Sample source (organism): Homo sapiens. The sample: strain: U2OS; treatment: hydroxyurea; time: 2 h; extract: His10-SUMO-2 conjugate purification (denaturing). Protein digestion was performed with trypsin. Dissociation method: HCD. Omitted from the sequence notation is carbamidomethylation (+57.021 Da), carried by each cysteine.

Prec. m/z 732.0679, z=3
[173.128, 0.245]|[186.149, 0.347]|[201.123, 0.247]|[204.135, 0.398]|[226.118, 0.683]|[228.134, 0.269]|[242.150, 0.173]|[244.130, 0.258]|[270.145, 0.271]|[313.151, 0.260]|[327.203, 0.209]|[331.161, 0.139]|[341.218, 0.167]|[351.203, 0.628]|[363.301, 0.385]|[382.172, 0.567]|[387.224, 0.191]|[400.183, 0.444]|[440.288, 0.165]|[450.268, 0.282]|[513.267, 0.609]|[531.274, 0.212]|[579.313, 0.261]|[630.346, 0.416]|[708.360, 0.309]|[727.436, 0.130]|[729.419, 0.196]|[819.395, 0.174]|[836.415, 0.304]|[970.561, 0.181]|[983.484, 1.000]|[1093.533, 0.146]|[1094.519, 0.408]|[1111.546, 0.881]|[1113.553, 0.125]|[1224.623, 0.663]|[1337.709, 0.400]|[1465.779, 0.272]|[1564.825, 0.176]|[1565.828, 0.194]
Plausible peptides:
1. [Carbamyl]-SLSSLVVQLLQFQEEVFGK - confident, 99%
Modifications: carbamylation on the N-terminus
Chemical formula: C100H160N24O31
Calculated monoisotopic mass: 2193.1681 Da
Precursor mass error: +6.3 ppm
Bond coverage: 15 of 18
From protein: SWI/SNF complex subunit SMARCC2 (SMARCC2, Q8TAQ2)
Organism: Homo sapiens
Peak assignments:
[173.128, 0.245] = int(LS-CO)|[186.149, 0.347] = unknown|[201.123, 0.247] = int(LS)|[204.135, 0.398] = y2|[226.118, 0.683] = b2-H2O|[228.134, 0.269] = int(VQ)|[242.150, 0.173] = int(QL)|[244.130, 0.258] = b2|[270.145, 0.271] = unknown|[313.151, 0.260] = b3-H2O|[327.203, 0.209] = int(VVQ)|[331.161, 0.139] = b3|[341.218, 0.167] = int(VQL)|[351.203, 0.628] = y3|[363.301, 0.385] = unknown|[382.172, 0.567] = unknown|[387.224, 0.191] = int(SSLV)|[400.183, 0.444] = b4-H2O|[440.288, 0.165] = int(LVVQ)|[450.268, 0.282] = y4|[513.267, 0.609] = b5-H2O|[531.274, 0.212] = b5|[579.313, 0.261] = y5|[630.346, 0.416] = b6|[708.360, 0.309] = y6|[727.436, 0.130] = unknown|[729.419, 0.196] = b7|[819.395, 0.174] = y7-NH3|[836.415, 0.304] = y7|[970.561, 0.181] = b9|[983.484, 1.000] = y8|[1093.533, 0.146] = y9-H2O|[1094.519, 0.408] = y9-NH3|[1111.546, 0.881] = y9|[1113.553, 0.125] = unknown|[1224.623, 0.663] = y10|[1337.709, 0.400] = y11|[1465.779, 0.272] = y12|[1564.825, 0.176] = y13|[1565.828, 0.194] = y13 13C